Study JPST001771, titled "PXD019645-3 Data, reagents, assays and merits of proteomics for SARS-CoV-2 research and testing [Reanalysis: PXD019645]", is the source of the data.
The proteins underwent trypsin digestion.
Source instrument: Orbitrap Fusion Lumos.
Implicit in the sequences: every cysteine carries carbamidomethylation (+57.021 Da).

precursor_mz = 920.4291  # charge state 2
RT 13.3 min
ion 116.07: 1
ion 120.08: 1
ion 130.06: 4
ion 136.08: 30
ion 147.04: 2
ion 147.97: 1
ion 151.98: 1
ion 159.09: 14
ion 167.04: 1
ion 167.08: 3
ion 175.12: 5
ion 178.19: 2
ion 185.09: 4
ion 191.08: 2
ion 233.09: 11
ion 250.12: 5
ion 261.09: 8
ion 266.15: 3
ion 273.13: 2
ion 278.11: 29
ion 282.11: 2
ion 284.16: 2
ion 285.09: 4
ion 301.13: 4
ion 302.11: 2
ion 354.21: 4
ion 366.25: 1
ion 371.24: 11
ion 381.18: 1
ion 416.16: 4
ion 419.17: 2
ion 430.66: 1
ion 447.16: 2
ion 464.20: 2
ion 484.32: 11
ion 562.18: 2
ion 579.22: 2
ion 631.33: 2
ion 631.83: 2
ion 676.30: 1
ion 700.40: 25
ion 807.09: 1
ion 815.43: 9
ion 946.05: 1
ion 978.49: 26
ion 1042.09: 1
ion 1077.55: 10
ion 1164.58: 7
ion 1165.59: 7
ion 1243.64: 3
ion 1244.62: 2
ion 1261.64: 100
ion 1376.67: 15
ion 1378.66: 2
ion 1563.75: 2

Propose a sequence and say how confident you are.
- YNWDPSVYDSELPVR (99%)

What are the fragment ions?
136.08,imm Y
159.09,imm W
167.08,PS-H2O internal
175.12,y1
185.09,PS internal
250.12,a2
261.09,b2-NH3
266.15,PSV-H2O internal
273.13,NW-CO internal
278.11,b2
284.16,PSV internal
301.13,NW internal
302.11,WD internal
354.21,y3-NH3
371.24,y3
416.16,NWD internal
447.16,b3-NH3
464.20,b3
484.32,y4
562.18,b4-NH3
579.22,b4
631.33,y11++
631.83,y11++ M+1
700.40,y6
815.43,y7
978.49,y8
1077.55,y9
1164.58,y10
1243.64,y11-H2O
1244.62,y11-NH3
1261.64,y11
1376.67,y12